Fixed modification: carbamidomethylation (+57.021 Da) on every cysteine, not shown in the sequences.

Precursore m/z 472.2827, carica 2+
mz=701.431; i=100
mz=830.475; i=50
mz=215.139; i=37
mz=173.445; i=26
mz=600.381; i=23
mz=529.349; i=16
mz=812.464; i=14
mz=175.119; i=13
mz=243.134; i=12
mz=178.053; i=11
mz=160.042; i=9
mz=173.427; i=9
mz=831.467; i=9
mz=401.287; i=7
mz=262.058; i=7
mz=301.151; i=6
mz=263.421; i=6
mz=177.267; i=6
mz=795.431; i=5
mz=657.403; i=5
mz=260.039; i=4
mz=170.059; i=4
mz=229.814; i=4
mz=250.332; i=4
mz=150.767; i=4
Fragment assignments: y1 +R (175.119), y3 +LI (401.287), y4 +Q (529.349), y5 +A (600.381), y6 +T (701.431), y7 +E (830.475), b2 +IE (243.134), y7-H2O (812.464), a2 (215.139), int(TAQ) (301.151)
Match: IETAQLIR 99%
Theoretical neutral mass: 942.5498 Da; Intensity explained: 71%; Bonds covered: 6 of 7; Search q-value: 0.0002; Observed mass: 942.551 Da

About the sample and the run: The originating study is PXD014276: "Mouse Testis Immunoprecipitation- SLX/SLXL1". The analysed material came from Mus musculus. Experimental condition: material: testis lysate; treatment: SLX/SLXL1 antibody immunoprecipitation. Digestion was done with trypsin. MS2 fragmentation method: HCD.